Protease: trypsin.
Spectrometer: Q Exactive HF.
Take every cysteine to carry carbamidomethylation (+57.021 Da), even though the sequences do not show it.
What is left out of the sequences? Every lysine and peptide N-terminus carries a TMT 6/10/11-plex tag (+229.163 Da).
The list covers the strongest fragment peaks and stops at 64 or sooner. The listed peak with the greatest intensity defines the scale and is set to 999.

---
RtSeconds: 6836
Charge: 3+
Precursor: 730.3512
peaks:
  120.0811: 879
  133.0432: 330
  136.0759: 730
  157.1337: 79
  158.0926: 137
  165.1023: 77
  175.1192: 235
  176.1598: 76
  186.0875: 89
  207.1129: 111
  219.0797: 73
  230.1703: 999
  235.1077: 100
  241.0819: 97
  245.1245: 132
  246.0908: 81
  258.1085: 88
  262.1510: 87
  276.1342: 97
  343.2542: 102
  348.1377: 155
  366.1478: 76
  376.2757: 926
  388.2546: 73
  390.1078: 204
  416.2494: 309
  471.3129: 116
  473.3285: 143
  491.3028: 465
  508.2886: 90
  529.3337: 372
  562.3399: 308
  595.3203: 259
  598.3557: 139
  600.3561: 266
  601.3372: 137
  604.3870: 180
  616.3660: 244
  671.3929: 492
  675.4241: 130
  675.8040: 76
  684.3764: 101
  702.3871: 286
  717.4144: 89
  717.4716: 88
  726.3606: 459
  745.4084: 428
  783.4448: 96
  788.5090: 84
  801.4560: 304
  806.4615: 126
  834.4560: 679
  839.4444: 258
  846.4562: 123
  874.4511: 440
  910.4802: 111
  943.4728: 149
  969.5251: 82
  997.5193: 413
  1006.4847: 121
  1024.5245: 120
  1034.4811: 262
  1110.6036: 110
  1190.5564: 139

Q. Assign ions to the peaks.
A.
120.0811  imm. F
133.0432  imm. C(cam)
158.0926  y1-17
175.1192  y1
230.1703  tag ion
245.1245  y2-17
262.1510  y2
348.1377  int(MSF-18)
366.1478  int(MSF)
388.2546  a1
416.2494  b1
508.2886  y4
529.3337  b2
595.3203  y5
598.3557  b3-18
616.3660  b3
717.4144  a4
726.3606  y6
745.4084  b4
839.4444  y7
846.4562  a5
874.4511  b5
910.4802  y8
1006.4847  a6
1024.5245  y9
1034.4811  b6

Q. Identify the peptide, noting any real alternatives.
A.
1) WLSEECMNAIMSFVSR (confident, 99%)